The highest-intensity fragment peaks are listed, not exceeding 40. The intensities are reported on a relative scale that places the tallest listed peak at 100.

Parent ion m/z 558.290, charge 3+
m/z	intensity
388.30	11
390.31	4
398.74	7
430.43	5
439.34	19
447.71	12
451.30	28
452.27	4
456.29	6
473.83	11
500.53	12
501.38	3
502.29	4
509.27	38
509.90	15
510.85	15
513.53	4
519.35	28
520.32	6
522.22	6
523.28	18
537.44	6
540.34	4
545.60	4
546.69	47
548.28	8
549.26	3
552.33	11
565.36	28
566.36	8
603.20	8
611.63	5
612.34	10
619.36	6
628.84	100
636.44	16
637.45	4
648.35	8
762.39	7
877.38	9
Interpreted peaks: 398.74 y4^2; 439.34 b5^2; 451.30 y1; 452.27 y1 M+1; 456.29 y5^2; 502.29 b2-18; 519.35 b6^2; 548.28 y2-17; 549.26 y2-17 M+1; 552.33 precursor-18^3; 565.36 y2; 566.36 y2 M+1; 619.36 y3-17; 636.44 y3; 637.45 y3 M+1; 648.35 b3; 762.39 b4; 877.38 b5
Rank 1: (tmtpro)-SQQNDC(cam)ANK(tmtpro)
Certainty: 0.99
Mods: a TMTpro tag on the N-terminus, carbamidomethylation on C6 and a TMTpro tag on K9; Elemental formula: C55[13C]14H115N17[15N]4O24S; Monoisotopic mass: 1671.8496 Da; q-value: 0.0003; Protein: Serine/threonine-protein kinase greatwall (MASTL, Q96GX5); Location: 498-506; Taxon: Homo sapiens; Measured neutral mass: 1671.848 Da; Order not shown by the fragments: S1-Q3

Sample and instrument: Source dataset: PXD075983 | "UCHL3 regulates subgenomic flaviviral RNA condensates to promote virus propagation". Derived from Homo sapiens. The sample: strain: HEK293; material: streptavidin pulldown of cell lysate; extract: biotinylated proteins (BASU proximity labelling, streptavidin enrichment); mixed conditions: ZIKV sfRNA-BoxB or control RNA motif, Zika virus or mock infection. Proteins were cut into peptides with trypsin. The instrument in this experiment was Q Exactive HF; ions were fragmented by CID. Fragment m/z values are accurate only to about 0.5.